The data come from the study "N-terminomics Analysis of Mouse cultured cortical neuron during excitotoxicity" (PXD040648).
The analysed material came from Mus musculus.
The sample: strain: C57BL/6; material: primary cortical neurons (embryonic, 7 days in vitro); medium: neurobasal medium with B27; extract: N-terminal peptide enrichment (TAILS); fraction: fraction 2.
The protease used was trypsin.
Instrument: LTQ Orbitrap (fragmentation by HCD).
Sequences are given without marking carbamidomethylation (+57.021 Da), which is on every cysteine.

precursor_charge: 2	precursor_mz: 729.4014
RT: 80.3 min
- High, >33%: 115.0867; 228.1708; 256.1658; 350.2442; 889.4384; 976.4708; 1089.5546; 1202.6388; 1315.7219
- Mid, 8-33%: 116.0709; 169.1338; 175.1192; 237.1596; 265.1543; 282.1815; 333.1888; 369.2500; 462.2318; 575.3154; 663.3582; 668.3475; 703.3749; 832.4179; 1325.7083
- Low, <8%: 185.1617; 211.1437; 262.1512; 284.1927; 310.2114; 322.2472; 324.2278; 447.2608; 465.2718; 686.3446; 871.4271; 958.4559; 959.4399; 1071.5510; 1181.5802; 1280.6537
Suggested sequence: [Dimethyl]-NLLLSGEQLEASR
Reliability: 90%
PTMs: dimethylation on the N-terminus
Molecular formula: C62H108N18O22
Calculated mass: 1456.7886 Da
Matched intensity: 76%
Backbone bonds with an ion: 12 of 12
Species: Mus musculus
Peaks accounted for: 115.0867 [a1+], 175.1192 [y1+], 228.1708 [a2+], 256.1658 [b2+], 262.1512 [y2+], 333.1888 [y3+], 369.2500 [b3+], 462.2318 [y4+], 575.3154 [y5+], 686.3446 [y6-NH3+], 703.3749 [y6+], 832.4179 [y7+], 871.4271 [y8-H2O+], 889.4384 [y8+], 958.4559 [y9-H2O+], 959.4399 [y9-NH3+], 976.4708 [y9+], 1071.5510 [y10-H2O+], 1089.5546 [y10+], 1202.6388 [y11+], 1315.7219 [y12+]